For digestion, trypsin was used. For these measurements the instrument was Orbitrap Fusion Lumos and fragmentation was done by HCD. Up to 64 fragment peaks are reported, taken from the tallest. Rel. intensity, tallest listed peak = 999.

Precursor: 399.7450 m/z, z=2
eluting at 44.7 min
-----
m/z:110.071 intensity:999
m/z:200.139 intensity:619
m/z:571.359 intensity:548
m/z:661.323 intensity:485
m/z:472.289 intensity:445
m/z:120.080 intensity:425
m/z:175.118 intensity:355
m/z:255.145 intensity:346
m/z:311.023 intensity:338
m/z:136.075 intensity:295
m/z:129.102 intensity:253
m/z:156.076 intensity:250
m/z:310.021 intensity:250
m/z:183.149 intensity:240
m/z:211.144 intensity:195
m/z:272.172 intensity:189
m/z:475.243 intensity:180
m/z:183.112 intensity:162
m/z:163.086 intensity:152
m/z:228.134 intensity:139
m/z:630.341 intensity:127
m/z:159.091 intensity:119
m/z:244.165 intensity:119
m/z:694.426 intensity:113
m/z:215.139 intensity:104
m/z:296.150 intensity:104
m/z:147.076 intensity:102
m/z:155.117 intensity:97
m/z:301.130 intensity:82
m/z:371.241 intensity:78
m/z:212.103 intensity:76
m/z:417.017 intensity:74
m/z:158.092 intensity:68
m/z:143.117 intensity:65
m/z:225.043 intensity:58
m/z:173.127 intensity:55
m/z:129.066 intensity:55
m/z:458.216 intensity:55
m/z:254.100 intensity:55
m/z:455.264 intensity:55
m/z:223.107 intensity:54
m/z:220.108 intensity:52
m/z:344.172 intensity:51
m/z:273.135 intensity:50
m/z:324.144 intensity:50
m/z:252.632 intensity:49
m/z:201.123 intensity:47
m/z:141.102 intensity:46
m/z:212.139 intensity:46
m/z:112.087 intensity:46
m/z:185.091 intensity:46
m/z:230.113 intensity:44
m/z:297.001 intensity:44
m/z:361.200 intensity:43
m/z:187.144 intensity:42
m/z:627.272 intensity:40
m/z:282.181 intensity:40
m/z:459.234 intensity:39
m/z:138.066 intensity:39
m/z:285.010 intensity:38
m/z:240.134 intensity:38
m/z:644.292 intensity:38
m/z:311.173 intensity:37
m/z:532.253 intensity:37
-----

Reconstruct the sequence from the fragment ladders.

Given a precursor m/z of 399.7450 and a charge of 2+, the neutral mass equals 797.475 Da.

y ions, from the C-terminus, starting at water plus a proton (19.018):
y1 175.118: +156.100 = R
y2 272.172: +97.054 = P
y3 371.241: +99.069 = V
y4 472.289: +101.048 = T
y5 571.359: +99.070 = V
Gap between the last y ion and the whole peptide (MH+): 227.12 = a gap that may be A + R, or L/I + N, or Q + V (this step gives no order)

Together the steps give <gap 227.12>VTVPR, with each open stretch written as its mass.

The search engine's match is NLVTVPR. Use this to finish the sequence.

Gap 227.12 -> NL (227.127)
Total: 797.476 Da calculated, 797.475 Da from the precursor.

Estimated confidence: high
Peak annotations: 112.09 (immonium R-NH3); 158.09 (y(1)-NH3); 175.12 (y(1)); 200.14 (a(2)); 228.13 (b(2)); 255.15 (y(2)-NH3); 272.17 (y(2)); 371.24 (y(3)); 455.26 (y(4)-NH3); 472.29 (y(4)); 571.36 (y(5))